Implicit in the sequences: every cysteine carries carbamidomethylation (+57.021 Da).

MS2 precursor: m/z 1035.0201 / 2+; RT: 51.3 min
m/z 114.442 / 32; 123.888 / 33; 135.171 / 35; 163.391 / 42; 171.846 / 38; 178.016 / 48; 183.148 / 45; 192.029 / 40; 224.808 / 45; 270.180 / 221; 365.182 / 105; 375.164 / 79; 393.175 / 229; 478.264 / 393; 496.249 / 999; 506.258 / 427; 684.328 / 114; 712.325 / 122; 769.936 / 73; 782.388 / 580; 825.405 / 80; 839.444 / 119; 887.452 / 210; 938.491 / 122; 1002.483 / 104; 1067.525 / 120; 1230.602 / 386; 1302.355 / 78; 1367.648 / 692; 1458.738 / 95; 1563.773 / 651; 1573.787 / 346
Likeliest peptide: (pyro)-QPSPLPVHYELLTDGYTR (prob. 0.99)
Modifications: cyclisation to pyroglutamate on the N-terminus
Intensity explained: 89%
Taxon: Homo sapiens
Neutral mass: 2068.026 Da
Order taken from the database: Q1-S3, P6-V7, G15-R18
Ions assigned: a4 365.182; b4-H2O 375.164; b4 393.175; a5 478.264; y4 496.249; b5 506.258; y11 2+ 684.328; y6 712.325; y13 2+ 782.388; y7 825.405; b8 839.444; y15 2+ 887.452; y8 938.491; b9 1002.483; y9 1067.525; y10 1230.602; y11 1367.648; b13 1458.738; y13 1563.773; b14 1573.787

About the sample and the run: The sample was sourced from Homo sapiens. MS/MS fragmentation: HCD.